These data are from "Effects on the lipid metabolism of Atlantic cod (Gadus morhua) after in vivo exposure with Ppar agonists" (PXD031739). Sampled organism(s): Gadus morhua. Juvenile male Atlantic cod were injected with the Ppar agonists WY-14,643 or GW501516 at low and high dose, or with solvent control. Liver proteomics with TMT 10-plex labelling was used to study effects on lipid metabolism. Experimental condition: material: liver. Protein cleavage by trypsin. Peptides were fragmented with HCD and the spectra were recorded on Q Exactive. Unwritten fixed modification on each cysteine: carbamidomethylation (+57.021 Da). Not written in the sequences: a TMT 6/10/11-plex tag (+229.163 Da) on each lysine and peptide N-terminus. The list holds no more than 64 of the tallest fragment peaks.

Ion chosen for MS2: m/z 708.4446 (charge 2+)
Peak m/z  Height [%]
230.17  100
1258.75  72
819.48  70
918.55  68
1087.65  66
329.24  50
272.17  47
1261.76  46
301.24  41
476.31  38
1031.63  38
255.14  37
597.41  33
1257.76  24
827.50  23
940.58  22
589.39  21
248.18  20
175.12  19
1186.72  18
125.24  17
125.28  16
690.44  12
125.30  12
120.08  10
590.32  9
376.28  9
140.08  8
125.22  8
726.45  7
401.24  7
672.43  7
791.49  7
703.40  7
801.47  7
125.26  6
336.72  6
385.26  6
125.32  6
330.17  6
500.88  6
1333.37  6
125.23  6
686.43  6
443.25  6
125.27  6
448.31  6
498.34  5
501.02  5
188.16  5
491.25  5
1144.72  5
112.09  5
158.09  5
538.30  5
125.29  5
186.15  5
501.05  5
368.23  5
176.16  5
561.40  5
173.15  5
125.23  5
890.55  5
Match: VFITEVLIPR, probability 99%
Modified residues: only the fixed ones
Elemental formula: C65[13C]4H115N14[15N]O16
Calculated mass: 1414.8751 Da
Cleavages seen: 9 of 9
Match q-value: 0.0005
Source protein: glutathione transferase (gstt2, A0A8C4ZN85)
Stretches of unproven order: none
Fragment assignments: intact tag = 230.17; b5 = 819.48; b6 = 918.55; y9 = 1087.65; b1 = 329.24; y2 = 272.17; a1 = 301.24; b2 = 476.31; b7 = 1031.63; y2-17 = 255.14; y5 = 597.41; y7 = 827.50; y8 = 940.58; b3 = 589.39; y1 = 175.12; b4 = 690.44; F immonium = 120.08; y6 = 726.45; b4-18 = 672.43; a5 = 791.49; b5-18 = 801.47; y3 = 385.26; internal TEV = 330.17; internal ITEV = 443.25; a2 = 448.31; y4 = 498.34; internal FITE = 491.25; b8 = 1144.72; R-17 immonium = 112.09; y1-17 = 158.09; y3-17 = 368.23; a3 = 561.40; a6 = 890.55